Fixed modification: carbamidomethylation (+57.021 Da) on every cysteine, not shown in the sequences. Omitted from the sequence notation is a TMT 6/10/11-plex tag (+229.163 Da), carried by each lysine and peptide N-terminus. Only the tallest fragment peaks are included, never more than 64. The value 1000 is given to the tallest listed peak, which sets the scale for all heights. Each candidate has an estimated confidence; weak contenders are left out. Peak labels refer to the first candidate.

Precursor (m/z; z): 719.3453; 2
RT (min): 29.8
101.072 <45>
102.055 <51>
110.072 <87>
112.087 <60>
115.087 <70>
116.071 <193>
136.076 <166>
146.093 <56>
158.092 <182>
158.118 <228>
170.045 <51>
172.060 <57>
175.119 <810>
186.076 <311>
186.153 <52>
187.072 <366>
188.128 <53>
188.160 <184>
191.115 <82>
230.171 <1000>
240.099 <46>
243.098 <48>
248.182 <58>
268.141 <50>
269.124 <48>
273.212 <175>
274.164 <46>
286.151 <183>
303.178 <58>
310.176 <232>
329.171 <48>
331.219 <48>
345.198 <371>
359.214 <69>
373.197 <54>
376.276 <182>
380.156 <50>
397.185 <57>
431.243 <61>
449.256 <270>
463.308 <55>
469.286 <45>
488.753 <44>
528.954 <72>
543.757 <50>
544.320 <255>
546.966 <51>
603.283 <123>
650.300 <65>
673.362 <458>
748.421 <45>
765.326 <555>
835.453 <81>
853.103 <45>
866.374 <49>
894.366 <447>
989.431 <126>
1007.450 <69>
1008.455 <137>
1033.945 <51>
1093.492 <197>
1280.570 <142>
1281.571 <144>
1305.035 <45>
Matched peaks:
175.119	y1 +R
303.178	y2 +Q
544.320	y4 +IQ
673.362	y5 +E
1093.492	y8 +SW(diox)D
345.198	b1 +D
650.300	b3 +SW(diox)
765.326	b4 +D
894.366	b5 +E
1007.450	b6 +I
158.092	y1-NH3
286.151	y2-NH3
866.374	a5
101.072	Q immonium
102.055	E immonium
112.087	R-NH3 immonium
230.171	intact tag
Rank 1: DSW(diox)DEIQQR, probability 85% / something unlisted, probability 15%
Molecular formula: C57[13C]4H93N16[15N]O23
Protein's organism: Mus musculus

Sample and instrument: In terms of species, the sample is from Mus musculus. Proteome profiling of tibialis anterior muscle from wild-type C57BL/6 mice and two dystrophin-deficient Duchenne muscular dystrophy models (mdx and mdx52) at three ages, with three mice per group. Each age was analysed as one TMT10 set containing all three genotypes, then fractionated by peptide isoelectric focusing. Conditions of this sample: strain: C57BL/6 background; material: tibialis anterior muscle; health: mixed: healthy and Duchenne muscular dystrophy models; time: 80 weeks of age; multiplexed genotypes: wild type, mdx, mdx52 (3 mice each); fraction: IEF fraction 12. Digestion enzyme: trypsin. Instrument: Q Exactive, HCD.